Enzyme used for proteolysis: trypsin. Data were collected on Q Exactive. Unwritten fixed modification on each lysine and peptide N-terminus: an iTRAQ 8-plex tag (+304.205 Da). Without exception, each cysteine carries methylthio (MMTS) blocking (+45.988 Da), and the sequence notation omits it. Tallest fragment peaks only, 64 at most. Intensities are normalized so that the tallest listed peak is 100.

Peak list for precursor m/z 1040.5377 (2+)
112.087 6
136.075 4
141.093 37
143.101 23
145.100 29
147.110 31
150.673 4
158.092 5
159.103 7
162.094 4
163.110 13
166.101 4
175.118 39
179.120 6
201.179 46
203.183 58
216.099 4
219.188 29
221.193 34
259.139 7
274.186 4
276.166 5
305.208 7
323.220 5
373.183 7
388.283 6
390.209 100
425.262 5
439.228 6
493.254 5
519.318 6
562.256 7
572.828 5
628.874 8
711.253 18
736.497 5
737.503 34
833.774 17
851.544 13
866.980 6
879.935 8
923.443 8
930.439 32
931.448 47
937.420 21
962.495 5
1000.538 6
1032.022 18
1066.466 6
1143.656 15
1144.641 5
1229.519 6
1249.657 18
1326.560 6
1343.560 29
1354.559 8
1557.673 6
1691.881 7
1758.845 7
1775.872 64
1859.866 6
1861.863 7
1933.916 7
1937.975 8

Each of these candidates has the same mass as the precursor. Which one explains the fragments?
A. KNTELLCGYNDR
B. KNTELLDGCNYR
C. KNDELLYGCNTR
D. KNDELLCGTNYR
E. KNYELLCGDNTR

E fits best.

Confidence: confident
Marked peaks:
- R-NH3 immonium, 112.087
- Y immonium, 136.075
- y1-NH3, 158.092
- y1, 175.118
- y2-NH3, 259.139
- y2, 276.166
- y3-NH3, 373.183
- y3, 390.209
- y5, 562.256
- y6, 711.253
- b1, 737.503
- b2, 851.544
- y8, 937.420
- parent-NH3++, 1032.022
- y9, 1066.466
- b4, 1143.656
- y10, 1229.519
- y11, 1343.560